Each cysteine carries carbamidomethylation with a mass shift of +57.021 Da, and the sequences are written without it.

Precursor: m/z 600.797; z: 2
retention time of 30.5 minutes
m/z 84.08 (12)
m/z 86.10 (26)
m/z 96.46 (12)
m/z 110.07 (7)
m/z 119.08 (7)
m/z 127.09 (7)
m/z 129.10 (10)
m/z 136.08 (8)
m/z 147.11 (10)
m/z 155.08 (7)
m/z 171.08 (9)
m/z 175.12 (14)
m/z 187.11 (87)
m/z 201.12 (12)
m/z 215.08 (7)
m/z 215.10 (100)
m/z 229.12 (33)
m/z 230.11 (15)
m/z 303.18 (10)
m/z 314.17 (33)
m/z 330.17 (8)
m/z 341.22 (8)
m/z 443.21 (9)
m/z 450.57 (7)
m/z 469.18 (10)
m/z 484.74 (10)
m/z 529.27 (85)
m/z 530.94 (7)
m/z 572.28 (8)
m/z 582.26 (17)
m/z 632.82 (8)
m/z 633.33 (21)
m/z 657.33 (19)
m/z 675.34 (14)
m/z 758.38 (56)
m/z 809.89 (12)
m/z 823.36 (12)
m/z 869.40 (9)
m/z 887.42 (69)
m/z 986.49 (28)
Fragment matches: y1 at 175.12, y2 at 303.18, y4 at 529.27, y5 at 657.33, y6 at 758.38, y7 at 887.42, y8 at 986.49, b2 at 215.10, b3 at 314.17, b4 at 443.21, y7-H2O at 869.40, y8-H2O 2+ at 484.74, a2 at 187.11, int VE-CO at 201.12, int VE at 229.12, int TQ at 230.11, int VET at 330.17
Plausible peptides:
1) DVVETQPEQR (0.99)
Mods: none | Chemical formula: C49H81N15O20 | Calculated monoisotopic mass: 1199.5782 Da | From protein: Rod-1 (WBGene00278834, A0A2A6C289) | Protein positions: 408-417 | Stretches of unproven order: D1-V2, P7-E8

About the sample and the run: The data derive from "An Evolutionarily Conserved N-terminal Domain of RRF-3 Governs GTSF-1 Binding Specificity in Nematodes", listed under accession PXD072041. Species in the dataset: Caenorhabditis briggsae and Pristionchus pacificus. Conditions of this sample: material: whole animals (gravid adults); genotype: wild type; treatment: IgG control (rabbit IgG); time: adult; extract: immunoprecipitation. Cleaved with trypsin. Precursors were fragmented using HCD; instrument: Q Exactive Plus.